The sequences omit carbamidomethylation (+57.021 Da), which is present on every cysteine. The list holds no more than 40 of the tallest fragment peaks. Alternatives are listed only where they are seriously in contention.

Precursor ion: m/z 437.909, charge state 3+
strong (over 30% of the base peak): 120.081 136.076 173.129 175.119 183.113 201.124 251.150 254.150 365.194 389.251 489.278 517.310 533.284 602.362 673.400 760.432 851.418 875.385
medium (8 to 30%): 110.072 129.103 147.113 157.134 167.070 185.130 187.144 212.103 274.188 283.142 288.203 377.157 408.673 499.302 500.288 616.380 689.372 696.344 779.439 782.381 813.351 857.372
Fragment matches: 175.119 y1 +R; 288.203 y2 +L; 389.251 y3 +T; 517.310 y4 +Q; 616.380 y5 +V; 779.439 y6 +Y; 251.150 b2 +IH; 365.194 b3 +N; 533.284 b5 +PA; 696.344 b6 +Y; 499.302 y4-H2O; 500.288 y4-NH3; 283.142 int NPA; 110.072 imm(H); 136.076 imm(Y)
Suggested sequence: IHNPAYVQTLR
Confidence in the match: almost certain
Elemental formula: C59H94N18O16; Monoisotopic mass: 1310.7095 Da; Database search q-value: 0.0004; Taxon: Sordaria macrospora; Observed mass: 1310.705 Da; Peptide ends: one end was not made by the enzyme; Order taken from the database: I1-H2, P4-A5

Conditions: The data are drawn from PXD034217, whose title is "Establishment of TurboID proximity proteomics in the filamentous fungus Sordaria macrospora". The sample was taken from Sordaria macrospora. Sample details: material: mycelium; medium: Sordaria Westergaard's medium with 50 nM biotin and 40 mg/L arginine; time: 4 days growth; treatment: biotin boost 10 µM, 30 min; extract: biotin affinity purification (Strep-Tactin). Protease: trypsin. MS used: Q Exactive HF. Note that fragments of known charge are reported as if singly charged.